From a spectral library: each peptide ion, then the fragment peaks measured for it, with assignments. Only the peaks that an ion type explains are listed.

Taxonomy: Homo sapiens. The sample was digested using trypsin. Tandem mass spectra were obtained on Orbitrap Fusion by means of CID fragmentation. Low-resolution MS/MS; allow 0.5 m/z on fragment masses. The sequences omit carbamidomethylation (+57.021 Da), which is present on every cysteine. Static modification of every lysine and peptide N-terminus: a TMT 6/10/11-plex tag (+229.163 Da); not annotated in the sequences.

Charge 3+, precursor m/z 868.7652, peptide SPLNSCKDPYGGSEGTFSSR
654.3 | 5 "y6+"
655.3 | 1 "y6+ isotope"
680.0 | 2 "y13++"
681.0 | 100 "b8++"
810.9 | 5 "b10++"
839.4 | 4 "b11++"
984.2 | 5 "y10+"
985.3 | 1 "y10+ isotope"
1039.4 | 2 "y17++"
1144.3 | 11 "y19++"
1244.3 | 46 "y12+"
1360.5 | 2 "b8+"
Conf.: 0.99

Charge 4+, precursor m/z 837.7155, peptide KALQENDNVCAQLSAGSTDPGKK
376.4 | 12 "y1+"
444.6 | 100 "y4++"
629.5 | 25 "b7++"
686.9 | 35 "b8++"
703.7 | 31 "y10++"
736.2 | 28 "b9++ or y17+++"
751.1 | 27 "y11-H2O++"
760.2 | 24 "y11++"
824.0 | 10 "y12++"
915.4 | 26 "b12++ or y22-H2O+++"
939.8 | 27 "y14++"
1231.5 | 58 "b19++"
Conf.: 0.99